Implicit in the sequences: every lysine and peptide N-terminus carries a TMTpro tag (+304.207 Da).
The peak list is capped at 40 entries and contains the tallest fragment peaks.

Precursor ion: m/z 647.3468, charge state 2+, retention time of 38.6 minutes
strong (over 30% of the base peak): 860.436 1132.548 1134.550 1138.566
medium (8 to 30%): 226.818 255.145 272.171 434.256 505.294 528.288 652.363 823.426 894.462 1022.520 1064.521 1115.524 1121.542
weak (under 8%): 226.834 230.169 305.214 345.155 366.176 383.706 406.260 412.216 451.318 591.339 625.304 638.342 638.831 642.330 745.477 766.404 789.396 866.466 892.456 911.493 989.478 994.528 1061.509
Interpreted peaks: y2 +PR (272.17), y5 +GAQ (528.29), y6 +N (642.33), y7 +F (789.40), y8 +A (860.44), b1 +E (434.26), b2 +A (505.29), b3 +F (652.36), b4 +N (766.40), b5 +G (823.43), b6 +A (894.46), b7 +Q (1022.52), y2-NH3 (255.15), y6-NH3 (625.30), a1 (406.26), a6 (866.47), a7 (994.53), precursor-H2O++ (638.34), precursor-NH3++ (638.83), intact tag (305.21)
Interpretation: EAFNGAQPR
Match confidence: very strong, 99%
Elemental formula: C50[13C]7H89N15[15N]2O17
Calculated monoisotopic mass: 1292.6798 Da
Share of listed intensity explained: 36%
Bonds covered: 7 of 8
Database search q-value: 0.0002
Protein's organism: Bdellovibrio bacteriovorus

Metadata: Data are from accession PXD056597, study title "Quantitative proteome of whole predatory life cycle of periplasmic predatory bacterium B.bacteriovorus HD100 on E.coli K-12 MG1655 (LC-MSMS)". Sample organism: Bdellovibrio bacteriovorus HD100. The sample: strain: HD100 and K-12 MG1655; material: cell pellet; genotype: wild type; medium: Ca/HEPES buffer. Digest: trypsin. Instrument | Orbitrap Fusion Lumos.